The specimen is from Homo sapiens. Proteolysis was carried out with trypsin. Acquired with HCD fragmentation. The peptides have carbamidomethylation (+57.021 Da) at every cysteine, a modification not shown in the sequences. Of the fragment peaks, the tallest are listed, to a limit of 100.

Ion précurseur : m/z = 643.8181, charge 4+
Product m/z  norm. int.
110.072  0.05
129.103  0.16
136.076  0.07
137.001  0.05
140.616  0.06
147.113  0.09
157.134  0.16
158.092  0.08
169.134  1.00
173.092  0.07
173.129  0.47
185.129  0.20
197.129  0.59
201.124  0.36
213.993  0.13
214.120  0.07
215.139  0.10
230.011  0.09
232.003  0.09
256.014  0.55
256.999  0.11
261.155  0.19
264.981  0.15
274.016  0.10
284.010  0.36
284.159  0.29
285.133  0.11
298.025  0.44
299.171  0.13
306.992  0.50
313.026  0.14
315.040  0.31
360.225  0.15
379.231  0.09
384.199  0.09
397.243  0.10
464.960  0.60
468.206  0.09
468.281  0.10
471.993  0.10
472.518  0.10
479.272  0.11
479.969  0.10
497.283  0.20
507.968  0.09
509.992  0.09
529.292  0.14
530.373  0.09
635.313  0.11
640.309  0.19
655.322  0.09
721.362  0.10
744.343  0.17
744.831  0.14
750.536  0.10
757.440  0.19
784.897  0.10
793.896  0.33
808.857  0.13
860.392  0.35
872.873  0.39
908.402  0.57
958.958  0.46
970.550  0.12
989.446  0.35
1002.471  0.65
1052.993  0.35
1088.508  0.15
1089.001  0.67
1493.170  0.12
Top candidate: PVSLATSGGSEEEDKDGGVLFHVNK
Probability: 0.99
Formula: C110H174N30O41
Calculated monoisotopic mass: 2571.2453 Da
Mass error: -0.8 ppm
Organism: Homo sapiens
Measured neutral mass: 2571.243 Da
Assigned peaks:
imm(H): 110.072
y1-H2O: 129.103
y1: 147.113
a2: 169.134
b2: 197.129
internal GGV: 214.120
y2: 261.155
b3: 284.159
y3: 360.225
b4-H2O: 379.231
b4: 397.243
b5: 468.281
y4-H2O: 479.272
y4: 497.283
b15 2+: 744.343
y6: 757.440
y14-H2O 2+: 784.897
y14 2+: 793.896
b19 2+: 908.402
y18 2+: 958.958
y9: 970.550
y19 2+: 1002.471
y20 2+: 1052.993
y21 2+: 1088.508